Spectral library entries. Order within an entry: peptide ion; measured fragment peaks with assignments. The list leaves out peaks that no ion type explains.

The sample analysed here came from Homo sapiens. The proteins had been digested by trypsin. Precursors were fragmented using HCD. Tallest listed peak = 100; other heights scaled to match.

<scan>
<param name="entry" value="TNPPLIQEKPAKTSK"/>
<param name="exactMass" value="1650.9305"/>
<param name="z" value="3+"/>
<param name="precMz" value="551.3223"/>
<mzs>129.103 130.087 147.114 183.150 188.104 198.089 199.073 211.145 216.099 234.147 308.198 316.194 335.195 421.286 447.274 479.623 549.343 565.336 581.330 621.878 631.381 661.395 661.899 670.405 678.391 709.930 710.431 718.931 759.471 888.513 1016.571</mzs>
<intensities>27 2 6 4 6 2 12 8 41 4 4 2 6 5 2 42 4 2 2 5 19 4 5 34 6 7 9 100 4 2 4</intensities>
<label>"y1-H2O" "y1-NH3" "y1" "internal-PL-CO" "a2" "b2-H2O" "b2-NH3" "internal-PL" "b2" "y2" "internal-PPL" "y6++" "y3" "internal-PPLI" "y12+++" "y13+++" "internal-PPLIQ" "y10++" "internal-PLIQE" "y11++" "y6" "y12-H2O++" "y12-H2O++ 13C" "y12++" "internal-PPLIQE" "y13-H2O++" "y13-H2O++ 13C" "y13++" "y7" "y8" "y9"</label>
</scan>
ID confidence: 0.99

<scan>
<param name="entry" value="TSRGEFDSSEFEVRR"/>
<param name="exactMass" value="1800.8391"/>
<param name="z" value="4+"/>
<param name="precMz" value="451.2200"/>
<mzs>102.055 112.087 120.081 158.092 175.119 189.087 215.648 353.703 418.224 461.739 503.257 505.257 531.253 542.304 562.768 567.604 678.318 689.371</mzs>
<intensities>14 12 100 12 61 6 9 18 10 14 13 33 21 7 15 6 6 10</intensities>
<label>"E immonium" "R-NH3 immonium" "F immonium" "y1-NH3" "y1" "b2" "y3++" "y5++" "y6++" "y7++" "a5" "y8++" "b5" "y4-NH3" "y9++" "y14+++" "b6" "y5-NH3"</label>
</scan>
ID confidence: 0.90

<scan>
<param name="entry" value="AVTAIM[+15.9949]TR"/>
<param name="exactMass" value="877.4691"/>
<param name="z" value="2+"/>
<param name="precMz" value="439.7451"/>
<mzs>143.119 145.099 155.082 158.094 171.114 173.093 175.120 244.167 254.152 268.648 272.162 276.168 325.189 359.206 395.218 423.205 430.737 472.290 536.291 543.331 607.332 644.376 708.375</mzs>
<intensities>100 21 2 3 30 15 21 3 12 2 5 4 9 11 3 21 3 36 56 24 28 77 52</intensities>
<label>"a2" "internal-TA-CO" "internal-TA-H2O" "y1-NH3" "b2" "internal-TA" "y1" "a3" "b3-H2O" "y4++" "b3" "y2" "b4-H2O" "y3-CH4SO" "y7-H2O++" "y3" "precursor-H2O++" "y4-CH4SO" "y4" "y5-CH4SO" "y5" "y6-CH4SO" "y6"</label>
</scan>
ID confidence: 0.99

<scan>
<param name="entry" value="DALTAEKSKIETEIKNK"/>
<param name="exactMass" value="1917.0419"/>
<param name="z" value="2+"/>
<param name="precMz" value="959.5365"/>
<mzs>129.103 159.077 185.129 187.073 261.157 300.157 383.194 389.253 401.206 454.233 502.339 601.286 732.425 816.419 829.460 861.455 877.968 886.474 886.981 944.489 950.528 951.027 974.547 1102.649 1189.691 1317.776 1416.719 1529.805 1530.800</mzs>
<intensities>61 8 16 18 65 21 15 38 18 19 15 20 20 16 23 11 16 24 36 9 33 100 17 14 36 18 18 20 22</intensities>
<label>"y1-H2O" "a2" "internal-AL" "b2" "y2" "b3" "b4-H2O" "y3" "b4" "b5-H2O" "y4" "b6" "y6" "b8" "b15++" "y7" "b16-NH3++" "b16++" "b16++ 13C" "b9" "precursor-H2O++" "precursor-NH3++" "y8" "y9" "y10" "y11" "b13" "b14" "b14 13C"</label>
</scan>
ID confidence: 0.99

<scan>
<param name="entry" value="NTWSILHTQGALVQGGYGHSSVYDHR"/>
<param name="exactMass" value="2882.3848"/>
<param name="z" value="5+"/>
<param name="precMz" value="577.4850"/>
<mzs>101.071 110.072 129.066 136.076 159.092 175.119 188.103 195.088 198.087 216.098 228.134 294.167 312.178 384.167 427.205 445.535 500.733 529.244 560.780 561.276 569.787 590.268 596.299 605.304 610.774 639.288 652.841 653.339 658.792 667.798 722.821 723.315 731.827 776.370 781.362 863.401 1000.458 1057.483 1192.583 1209.602 1322.686</mzs>
<intensities>22 16 10 17 42 15 30 4 4 24 4 4 100 4 6 4 8 10 6 7 7 12 19 8 5 9 6 6 8 67 15 58 17 12 9 24 4 5 4 15 5</intensities>
<label>"Q immonium" "H immonium" "internal-GA" "Y immonium" "W immonium" "y1" "a2" "internal-GH" "b2-H2O" "b2" "internal-VQ" "y2-H2O" "y2" "b3-H2O" "y3" "y12+++" "y8++" "y9++" "b10-H2O++" "b10-NH3++" "b10++" "y4" "b11-H2O++" "b11++" "y10++" "y11++" "b12-H2O++" "b12-NH3++" "y12-H2O++" "y12++" "y13-H2O++" "y13-NH3++" "y13++" "y6" "y14++" "y7" "y8" "y9" "b11-NH3" "b11" "b12"</label>
</scan>
ID confidence: 0.99